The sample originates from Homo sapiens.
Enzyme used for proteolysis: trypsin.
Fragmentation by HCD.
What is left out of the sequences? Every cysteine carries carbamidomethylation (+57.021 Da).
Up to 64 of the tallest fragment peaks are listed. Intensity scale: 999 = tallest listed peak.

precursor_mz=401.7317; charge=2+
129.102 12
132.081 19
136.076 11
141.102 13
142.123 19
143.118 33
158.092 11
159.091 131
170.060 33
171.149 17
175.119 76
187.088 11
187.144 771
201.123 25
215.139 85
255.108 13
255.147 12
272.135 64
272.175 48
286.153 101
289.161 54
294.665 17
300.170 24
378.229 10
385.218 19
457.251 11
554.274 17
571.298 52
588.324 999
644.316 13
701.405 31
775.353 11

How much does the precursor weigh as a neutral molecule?
Taking the proton mass 1.00728 off the m/z and then multiplying by 2 gives 801.449 Da.

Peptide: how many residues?
Its length is 6 residues.

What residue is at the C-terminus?
R = arginine.

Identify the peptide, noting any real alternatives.
TLWINR (90%)

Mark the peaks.
175.119: y1, 289.161: y2, 588.324: y4, 294.665: y4++, 701.405: y5, 215.139: b2, 158.092: y1-NH3, 272.135: y2-NH3, 385.218: y3-NH3, 571.298: y4-NH3, 286.153: y4-NH3++, 187.144: a2, 272.175: internal LW-CO, 300.170: internal LW, 159.091: immonium W

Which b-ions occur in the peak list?
b2.